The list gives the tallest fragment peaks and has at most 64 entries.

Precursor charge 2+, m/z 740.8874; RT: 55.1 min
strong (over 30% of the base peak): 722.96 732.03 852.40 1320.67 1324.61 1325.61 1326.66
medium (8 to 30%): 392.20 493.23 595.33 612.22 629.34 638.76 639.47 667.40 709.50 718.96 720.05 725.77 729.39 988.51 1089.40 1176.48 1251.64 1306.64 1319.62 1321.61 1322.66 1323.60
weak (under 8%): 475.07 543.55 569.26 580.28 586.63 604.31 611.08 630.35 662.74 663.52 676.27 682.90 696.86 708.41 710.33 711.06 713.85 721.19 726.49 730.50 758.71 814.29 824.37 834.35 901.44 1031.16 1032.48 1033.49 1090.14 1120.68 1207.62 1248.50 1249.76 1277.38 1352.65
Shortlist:
* [TMTpro]-STSSANPGNSVR | firm, 99%
Chemical formula: C53[13C]7H102N18[15N]2O23 | Bond coverage: 8 of 11 | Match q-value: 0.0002 | Protein match: Kinesin-like protein KIF2C (Kif2c, Q922S8) | Location: 174-185 | Order not shown by the fragments: A5-N6, P7-N9
Fragment assignments:
629.34,y6
901.44,y9
988.51,y10
1089.40,y11
392.20,b1
493.23,b2
580.28,b3
667.40,b4
852.40,b6
1120.68,b9
1207.62,b10
1306.64,b11
612.22,y6-NH3
834.35,b6-H2O
639.47,a4
732.03,p-H2O++
630.35,y6 isotope

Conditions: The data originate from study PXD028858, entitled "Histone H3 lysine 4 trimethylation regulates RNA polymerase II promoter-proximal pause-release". The sample was taken from Mus musculus. The sample: strain: E14 embryonic stem cells, DPY30-mAID; material: cells; extract: immunoprecipitate; mixed conditions: vehicle (DMSO) 0 h and auxin 8 h; anti-RNA polymerase II and IgG control pull-downs. The digesting enzyme was trypsin. Instrument: Orbitrap Fusion Lumos (fragmentation by CID). Fragment tolerance: 0.5 m/z.